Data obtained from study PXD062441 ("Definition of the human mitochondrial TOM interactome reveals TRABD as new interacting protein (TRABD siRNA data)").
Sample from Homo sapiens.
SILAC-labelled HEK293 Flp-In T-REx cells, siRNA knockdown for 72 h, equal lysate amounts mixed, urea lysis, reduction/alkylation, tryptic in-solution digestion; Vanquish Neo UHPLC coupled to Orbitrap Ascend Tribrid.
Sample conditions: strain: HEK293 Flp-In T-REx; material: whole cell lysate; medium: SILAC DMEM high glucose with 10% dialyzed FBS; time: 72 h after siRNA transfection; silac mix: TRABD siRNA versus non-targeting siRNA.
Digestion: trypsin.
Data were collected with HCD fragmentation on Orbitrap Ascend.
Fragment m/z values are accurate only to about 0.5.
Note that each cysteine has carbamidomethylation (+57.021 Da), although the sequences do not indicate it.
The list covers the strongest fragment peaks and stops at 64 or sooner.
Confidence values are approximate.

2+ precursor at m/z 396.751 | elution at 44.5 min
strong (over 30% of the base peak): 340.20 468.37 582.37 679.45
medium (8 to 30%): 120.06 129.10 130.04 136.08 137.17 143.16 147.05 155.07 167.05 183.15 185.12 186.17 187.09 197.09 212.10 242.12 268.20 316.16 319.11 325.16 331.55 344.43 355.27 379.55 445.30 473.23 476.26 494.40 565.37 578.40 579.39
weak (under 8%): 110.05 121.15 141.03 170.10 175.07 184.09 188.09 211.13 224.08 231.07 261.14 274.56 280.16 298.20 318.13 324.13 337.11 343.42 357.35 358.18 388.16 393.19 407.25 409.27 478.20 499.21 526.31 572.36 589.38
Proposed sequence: LPNLLGR[Label:13C(6)15N(4)]
Match probability: 0.99
Other possibilities: none in contention
Mods: a heavy SILAC label on R7
Formula: C29[13C]6H63N7[15N]4O9
Theoretical neutral mass: 791.4893 Da
Matched intensity: 44%
Source protein: Sorting and assembly machinery component 50 homolog (SAMM50, Q9Y512)
Marked peaks: y5 = 582.37, y6 = 679.45, y6 2+ = 340.20, y4 = 468.37, y3 = 355.27, y5-NH3 = 565.37, y1 = 185.12, y2 = 242.12, b3 = 325.16, y1-H2O = 167.05, a2 = 183.15, y2-H2O = 224.08, b2 = 211.13